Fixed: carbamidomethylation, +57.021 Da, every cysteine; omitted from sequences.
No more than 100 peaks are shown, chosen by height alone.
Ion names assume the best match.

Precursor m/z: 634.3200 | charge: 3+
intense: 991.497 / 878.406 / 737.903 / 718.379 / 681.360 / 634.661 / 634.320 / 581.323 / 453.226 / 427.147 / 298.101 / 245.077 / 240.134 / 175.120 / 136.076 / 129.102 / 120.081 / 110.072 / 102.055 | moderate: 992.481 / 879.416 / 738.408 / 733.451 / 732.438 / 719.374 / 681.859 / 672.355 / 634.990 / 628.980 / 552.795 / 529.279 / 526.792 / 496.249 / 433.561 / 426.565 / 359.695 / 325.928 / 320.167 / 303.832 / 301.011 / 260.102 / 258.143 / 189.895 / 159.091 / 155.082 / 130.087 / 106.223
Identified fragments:
* 175.120 = y1 +R
* 453.226 = y3 +FM
* 581.323 = y4 +K
* 718.379 = y5 +H
* 359.695 = y5²⁺
* 878.406 = y6 +C
* 991.497 = y7 +L
* 496.249 = y7²⁺
* 552.795 = y8²⁺ +I
* 681.360 = y10²⁺ +EK
* 737.903 = y11²⁺ +I
* 298.101 = b3 +[Gln->pyro-Glu]-QAD
* 427.147 = b4 +E
* 672.355 = y10-H2O²⁺
* 155.082 = a2
* 634.320 = prec³⁺
* 240.134 = int. EK-H2O
* 245.077 = int. DE
* 258.143 = int. EK
* 102.055 = Imm-E
* 110.072 = Imm-H
* 120.081 = Imm-F
* 681.859 = y10²⁺ iso1
* 738.408 = y11²⁺ iso1
* 879.416 = y6 iso1
Putative peptide: [Gln->pyro-Glu]-QADEIEKILCHKFMR (confident)
Mods: cyclisation to pyroglutamate on the N-terminus; Theoretical neutral mass: 1899.9335 Da; Precursor mass error: +2.4 ppm; Explained intensity: 68%; Order not fixed by the main ion series: Q1-D3, E6-K7, F13-M14

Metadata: Material from Homo sapiens was analysed. Sample conditions: material: peripheral blood mononuclear cells; treatment: inflammatory stimulation plus dexamethasone; extract: nuclear proteins; method: Q Exactive LC-MS/MS. Protein cleavage by trypsin. Spectra were acquired by HCD fragmentation.